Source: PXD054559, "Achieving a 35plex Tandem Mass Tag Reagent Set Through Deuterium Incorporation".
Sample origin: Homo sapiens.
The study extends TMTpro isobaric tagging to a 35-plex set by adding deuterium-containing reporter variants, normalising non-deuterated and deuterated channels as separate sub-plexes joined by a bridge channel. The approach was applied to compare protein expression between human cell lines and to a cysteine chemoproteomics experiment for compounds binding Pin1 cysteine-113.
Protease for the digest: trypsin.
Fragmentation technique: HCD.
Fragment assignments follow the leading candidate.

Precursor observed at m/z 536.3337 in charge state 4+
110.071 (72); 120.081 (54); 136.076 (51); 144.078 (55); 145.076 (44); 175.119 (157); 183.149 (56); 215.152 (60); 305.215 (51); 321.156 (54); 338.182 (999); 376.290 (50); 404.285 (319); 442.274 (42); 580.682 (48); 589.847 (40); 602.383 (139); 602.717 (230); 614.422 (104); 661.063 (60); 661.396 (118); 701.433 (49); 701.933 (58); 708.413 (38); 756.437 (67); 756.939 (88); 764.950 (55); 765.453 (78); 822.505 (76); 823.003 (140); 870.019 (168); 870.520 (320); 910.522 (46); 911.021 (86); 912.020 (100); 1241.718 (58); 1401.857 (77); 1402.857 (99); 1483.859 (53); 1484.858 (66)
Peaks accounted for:
175.12 → y1
338.18 → y2
589.85 → y7++
764.95 → y10++
870.02 → y12++
404.29 → b1
614.42 → b3
602.38 → b11+++
321.16 → y2-NH3
756.44 → y10-NH3++
376.29 → a1
136.08 → immonium Y
305.22 → intact tag
602.72 → b11+++ iso1
756.94 → y10-NH3++ iso1
765.45 → y10++ iso1
870.52 → y12++ iso1
First choice: [+304.2071]-VPIPPRPVK[+304.2071]PDYR
Assignment confidence: 0.90
Chemical formula: C88[13C]14H166N22[15N]4O23 | Error: +4.0 ppm | Share of listed intensity explained: 66% | Bond coverage: 5 of 12 | Protein match: ERBB receptor feedback inhibitor 1 (ERRFI1, Q9UJM3) | Protein positions: 287-299 | Measured neutral mass: 2141.306 Da